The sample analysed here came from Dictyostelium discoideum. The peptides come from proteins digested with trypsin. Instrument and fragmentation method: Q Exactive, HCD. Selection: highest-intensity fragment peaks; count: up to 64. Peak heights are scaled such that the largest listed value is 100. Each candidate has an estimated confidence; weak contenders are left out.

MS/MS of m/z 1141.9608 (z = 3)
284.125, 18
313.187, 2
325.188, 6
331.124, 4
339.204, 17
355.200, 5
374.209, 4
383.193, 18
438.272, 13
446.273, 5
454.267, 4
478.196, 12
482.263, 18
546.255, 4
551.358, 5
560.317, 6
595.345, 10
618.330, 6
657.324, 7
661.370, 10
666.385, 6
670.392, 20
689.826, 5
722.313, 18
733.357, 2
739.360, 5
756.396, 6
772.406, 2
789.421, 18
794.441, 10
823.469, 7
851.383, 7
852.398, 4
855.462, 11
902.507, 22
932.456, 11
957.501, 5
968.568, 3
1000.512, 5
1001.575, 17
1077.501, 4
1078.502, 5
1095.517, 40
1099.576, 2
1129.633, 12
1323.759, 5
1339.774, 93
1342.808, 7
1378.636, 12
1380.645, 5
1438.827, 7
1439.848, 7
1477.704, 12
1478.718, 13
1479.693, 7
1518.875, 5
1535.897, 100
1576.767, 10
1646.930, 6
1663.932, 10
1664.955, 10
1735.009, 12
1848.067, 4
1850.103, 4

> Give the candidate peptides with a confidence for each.
FSQDPFPLYPGEVVIAQPVPLQVIQTNSALR (confident, 99%)

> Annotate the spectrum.
ion	m/z
y4	446.273
y5	560.317
y6	661.370
y7	789.421
y8	902.507
y9	1001.575
y10	1129.633
y12	1339.774
y12²⁺	670.392
y13	1438.827
y14	1535.897
y15	1663.932
y16	1735.009
y17	1848.067
b4	478.196
b6	722.313
b8	932.456
b9	1095.517
b12	1378.636
b13	1477.704
b14	1576.767
y7-NH3	772.406
y14-NH3	1518.875
y15-NH3	1646.930
y15-H2O²⁺	823.469
b9-H2O	1077.501
b9-NH3	1078.502
internal PGE	284.125
internal IAQ	313.187
internal QPV	325.188
internal SQD	331.124
internal PLQ	339.204
internal PLY	374.209
internal PGEV	383.193
internal VPLQ	438.272
internal PGEVV	482.263
internal PLQVI	551.358
internal PGEVVI	595.345
internal PFPLY	618.330
internal PLYPGE	657.324
b13+i	1478.718

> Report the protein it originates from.
Major vault protein beta (mvpB, P54659), residues 96 to 126.

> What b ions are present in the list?
b4, b6, b8, b9, b12, b13 and b14.